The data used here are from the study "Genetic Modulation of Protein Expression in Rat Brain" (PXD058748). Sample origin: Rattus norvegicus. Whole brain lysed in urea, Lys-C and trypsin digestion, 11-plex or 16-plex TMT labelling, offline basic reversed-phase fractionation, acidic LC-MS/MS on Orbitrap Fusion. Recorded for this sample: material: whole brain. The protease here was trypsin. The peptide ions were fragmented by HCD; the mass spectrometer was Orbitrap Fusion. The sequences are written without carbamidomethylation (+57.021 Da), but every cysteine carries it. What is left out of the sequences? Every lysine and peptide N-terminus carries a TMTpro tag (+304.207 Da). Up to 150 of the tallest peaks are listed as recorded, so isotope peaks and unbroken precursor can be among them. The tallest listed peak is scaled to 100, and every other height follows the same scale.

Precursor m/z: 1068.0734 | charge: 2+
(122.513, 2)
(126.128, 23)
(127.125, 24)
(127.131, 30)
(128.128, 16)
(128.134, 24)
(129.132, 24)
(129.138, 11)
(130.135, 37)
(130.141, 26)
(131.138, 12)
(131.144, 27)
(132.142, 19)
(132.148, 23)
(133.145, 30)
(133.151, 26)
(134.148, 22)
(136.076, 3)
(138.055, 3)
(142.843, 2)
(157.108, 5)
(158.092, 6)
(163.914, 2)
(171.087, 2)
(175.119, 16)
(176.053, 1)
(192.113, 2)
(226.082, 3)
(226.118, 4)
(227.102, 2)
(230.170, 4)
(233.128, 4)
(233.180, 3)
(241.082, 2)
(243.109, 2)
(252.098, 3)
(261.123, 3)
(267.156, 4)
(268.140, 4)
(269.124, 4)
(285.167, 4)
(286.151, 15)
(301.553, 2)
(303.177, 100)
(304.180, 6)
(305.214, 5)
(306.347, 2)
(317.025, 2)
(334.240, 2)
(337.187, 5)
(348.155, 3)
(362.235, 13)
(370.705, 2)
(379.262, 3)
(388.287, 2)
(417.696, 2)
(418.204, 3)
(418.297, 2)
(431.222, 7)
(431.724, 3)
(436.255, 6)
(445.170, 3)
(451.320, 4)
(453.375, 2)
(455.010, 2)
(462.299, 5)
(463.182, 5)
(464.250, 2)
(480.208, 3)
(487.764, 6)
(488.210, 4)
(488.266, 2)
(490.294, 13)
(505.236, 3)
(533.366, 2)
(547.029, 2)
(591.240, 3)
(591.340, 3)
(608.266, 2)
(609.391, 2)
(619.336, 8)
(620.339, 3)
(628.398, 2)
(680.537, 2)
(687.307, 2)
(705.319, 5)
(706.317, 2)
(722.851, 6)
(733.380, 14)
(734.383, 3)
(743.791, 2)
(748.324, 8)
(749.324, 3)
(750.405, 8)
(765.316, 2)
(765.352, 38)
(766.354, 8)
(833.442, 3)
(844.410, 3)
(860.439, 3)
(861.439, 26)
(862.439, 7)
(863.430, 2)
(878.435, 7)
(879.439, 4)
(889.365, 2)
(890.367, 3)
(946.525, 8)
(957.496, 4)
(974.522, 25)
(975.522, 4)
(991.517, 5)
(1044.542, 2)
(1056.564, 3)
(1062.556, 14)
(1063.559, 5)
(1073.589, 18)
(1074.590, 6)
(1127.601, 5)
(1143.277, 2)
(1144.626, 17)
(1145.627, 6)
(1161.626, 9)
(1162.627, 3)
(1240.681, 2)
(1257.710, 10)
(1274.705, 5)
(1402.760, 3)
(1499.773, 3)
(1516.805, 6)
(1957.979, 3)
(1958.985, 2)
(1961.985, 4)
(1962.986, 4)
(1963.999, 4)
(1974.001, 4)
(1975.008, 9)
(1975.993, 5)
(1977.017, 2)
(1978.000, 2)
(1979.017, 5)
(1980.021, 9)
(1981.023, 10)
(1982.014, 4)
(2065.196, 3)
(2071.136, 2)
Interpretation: GQENQLVALIPYSDQR
Probability: 0.99
Modified residues: only the fixed ones
Calculated mass: 2134.1343 Da
Precursor error: -1.0 ppm
Matched intensity: 80%
Bonds covered: 14 of 15
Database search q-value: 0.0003
Protein's organism: Rattus norvegicus
Fragment annotation:
175.119	y1+
303.177	y2+
418.204	y3+
505.236	y4+
765.352	y6+
878.435	y7+
991.517	y8+
1062.556	y9+
1161.626	y10+
1274.705	y11+
1402.760	y12+
1516.805	y13+
362.235	b1+
490.294	b2+
619.336	b3+
733.380	b4+
861.439	b5+
974.522	b6+
1073.589	b7+
1144.626	b8+
1257.710	b9+
157.108	y1-H2O+
158.092	y1-NH3+
285.167	y2-H2O+
286.151	y2-NH3+
488.210	y4-NH3+
748.324	y6-NH3+
1044.542	y9-H2O+
1499.773	y13-NH3+
844.410	b5-NH3+
957.496	b6-NH3+
1056.564	b7-NH3+
1127.601	b8-NH3+
1240.681	b9-NH3+
334.240	a1+
462.299	a2+
591.340	a3+
833.442	a5+
946.525	a6+
233.128	int. PY-CO
243.109	int. NQ
261.123	int. PY
348.155	int. PYS
463.182	int. PYSD
591.240	int. PYSDQ
136.076	imm. Y
305.214	cleaved tag
126.128	reporter
127.125	reporter
127.131	reporter
128.128	reporter
128.134	reporter
129.132	reporter
129.138	reporter
130.135	reporter
130.141	reporter
131.138	reporter
131.144	reporter
132.142	reporter
132.148	reporter
133.145	reporter
133.151	reporter
134.148	reporter
304.180	y2+ isotope
620.339	b3+ isotope
734.383	b4+ isotope
749.324	y6-NH3+ isotope
766.354	y6+ isotope
862.439	b5+ isotope
879.439	y7+ isotope
975.522	b6+ isotope
1063.559	y9+ isotope
1074.590	b7+ isotope
1145.627	b8+ isotope
1162.627	y10+ isotope